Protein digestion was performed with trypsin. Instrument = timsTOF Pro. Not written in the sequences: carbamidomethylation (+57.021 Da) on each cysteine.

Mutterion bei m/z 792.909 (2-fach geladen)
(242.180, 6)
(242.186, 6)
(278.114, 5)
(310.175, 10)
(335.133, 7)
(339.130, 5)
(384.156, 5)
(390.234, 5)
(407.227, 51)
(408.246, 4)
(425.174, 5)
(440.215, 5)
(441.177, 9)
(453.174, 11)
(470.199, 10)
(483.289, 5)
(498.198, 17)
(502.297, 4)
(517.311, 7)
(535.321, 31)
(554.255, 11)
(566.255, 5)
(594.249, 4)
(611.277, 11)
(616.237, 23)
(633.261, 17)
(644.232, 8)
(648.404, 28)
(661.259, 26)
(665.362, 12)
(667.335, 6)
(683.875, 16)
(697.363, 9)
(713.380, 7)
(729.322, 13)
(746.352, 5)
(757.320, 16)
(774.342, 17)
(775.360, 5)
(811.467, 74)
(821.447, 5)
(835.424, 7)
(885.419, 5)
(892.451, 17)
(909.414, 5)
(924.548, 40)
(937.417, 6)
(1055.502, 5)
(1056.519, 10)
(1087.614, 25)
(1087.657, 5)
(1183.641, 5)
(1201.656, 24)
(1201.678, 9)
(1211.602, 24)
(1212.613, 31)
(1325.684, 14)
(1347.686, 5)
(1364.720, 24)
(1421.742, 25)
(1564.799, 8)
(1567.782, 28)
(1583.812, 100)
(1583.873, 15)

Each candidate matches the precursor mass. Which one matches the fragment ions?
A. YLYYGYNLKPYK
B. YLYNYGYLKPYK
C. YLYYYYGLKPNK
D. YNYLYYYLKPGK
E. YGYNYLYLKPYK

Best fit: E
The matched b and y ions number 7 for A, 10 for B, 2 for C, 4 for D and 14 for E.

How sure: firm
Fragment matches:
- int LK, 242.19
- int YN, 278.11
- y(2), 310.18
- int GYN, 335.13
- b(3), 384.16
- int LYL, 390.23
- y(3), 407.23
- int YLY, 440.22
- int YNY, 441.18
- a(4), 470.20
- b(4), 498.20
- int YLKP, 502.30
- y(4)-H2O, 517.31
- y(4), 535.32
- int YNYL, 554.26
- a(5), 633.26
- b(5)-NH3, 644.23
- y(5), 648.40
- b(5), 661.26
- a(6), 746.35
- b(6)-NH3, 757.32
- b(6), 774.34
- y(6), 811.47
- y(7), 924.55
- y(8), 1087.61
- y(9), 1201.66
- y(10)-NH3, 1347.69
- y(10), 1364.72
- y(11), 1421.74